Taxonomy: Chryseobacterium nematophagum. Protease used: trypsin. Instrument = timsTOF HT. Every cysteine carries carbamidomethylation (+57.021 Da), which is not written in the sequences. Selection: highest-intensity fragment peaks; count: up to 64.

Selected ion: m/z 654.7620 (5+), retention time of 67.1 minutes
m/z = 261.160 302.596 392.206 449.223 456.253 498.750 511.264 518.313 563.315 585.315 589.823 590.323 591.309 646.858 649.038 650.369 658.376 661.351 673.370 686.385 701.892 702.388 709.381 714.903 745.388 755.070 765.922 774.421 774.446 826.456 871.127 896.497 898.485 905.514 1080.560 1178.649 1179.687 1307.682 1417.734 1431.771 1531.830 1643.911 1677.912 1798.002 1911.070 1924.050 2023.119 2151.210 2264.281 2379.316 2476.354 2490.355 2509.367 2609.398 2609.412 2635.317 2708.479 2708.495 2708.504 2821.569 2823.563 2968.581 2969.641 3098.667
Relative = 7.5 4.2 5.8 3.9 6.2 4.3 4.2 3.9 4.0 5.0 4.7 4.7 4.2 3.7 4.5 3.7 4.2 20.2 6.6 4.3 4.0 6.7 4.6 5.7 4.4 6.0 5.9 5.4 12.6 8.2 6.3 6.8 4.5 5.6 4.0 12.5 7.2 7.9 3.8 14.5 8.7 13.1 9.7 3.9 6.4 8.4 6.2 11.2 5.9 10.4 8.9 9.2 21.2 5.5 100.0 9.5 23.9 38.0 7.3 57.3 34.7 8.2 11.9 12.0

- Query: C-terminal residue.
  Lysine (K).

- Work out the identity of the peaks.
  y5 at 590.323, y6 +A at 661.351, y7 +I at 774.446, y8++ +H at 456.253, y11 +PVA at 1178.649, y11++ at 589.823, y13++ +HI at 714.903, y16+++ +STH at 585.315, y18 +AV at 1924.050, y19 +V at 2023.119, y20 +K at 2151.210, y21 +L at 2264.281, y22 +D at 2379.316, y24 +TE at 2609.398, y25 +V at 2708.479, y26 +L at 2821.569, y27 +F at 2968.581, b4 at 449.223, b13++ at 709.381, b24 at 2609.412, y14-H2O++ at 774.421, y23-H2O at 2490.355, int. FL at 261.160

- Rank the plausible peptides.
  GLMFLVTEDLKVAVSTHHIPVAHIAENISK [confident, 99%]

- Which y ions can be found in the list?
  y5, y6, y7, y8, y11, y13, y16, y18, y19, y20, y21, y22, y24, y25, y26 and y27.